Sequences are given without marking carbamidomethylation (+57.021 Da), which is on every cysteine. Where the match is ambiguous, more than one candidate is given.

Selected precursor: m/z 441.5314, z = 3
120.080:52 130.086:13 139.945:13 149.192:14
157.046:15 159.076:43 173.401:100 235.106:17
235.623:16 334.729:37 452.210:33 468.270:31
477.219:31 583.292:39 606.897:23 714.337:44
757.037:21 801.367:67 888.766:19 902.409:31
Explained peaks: 468.270 (y4) | 583.292 (y5) | 714.337 (y6) | 801.367 (y7) | 902.409 (y8) | 159.076 (a2) | 235.106 (FS internal) | 120.080 (imm. F)
Matches:
  DAFSTSMDGHVR, 90%
Modifications: none
Precursor mass error: +0.2 ppm
Bonds covered: 5 of 11
Protein match: Zinc-type alcohol dehydrogenase-like protein (FEAC_15920, A0A0D8FTQ5)
Position in protein: 286-297

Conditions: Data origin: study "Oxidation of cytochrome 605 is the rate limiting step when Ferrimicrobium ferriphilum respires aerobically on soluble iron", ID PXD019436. Origin (species): Ferrimicrobium acidiphilum DSM 19497. Sample details: run type: fraction series; strain: DSM 19497; material: cells; fraction: basic reverse phase fraction 10. Enzyme: trypsin. Fragment spectra were generated by HCD and measured on Orbitrap Fusion.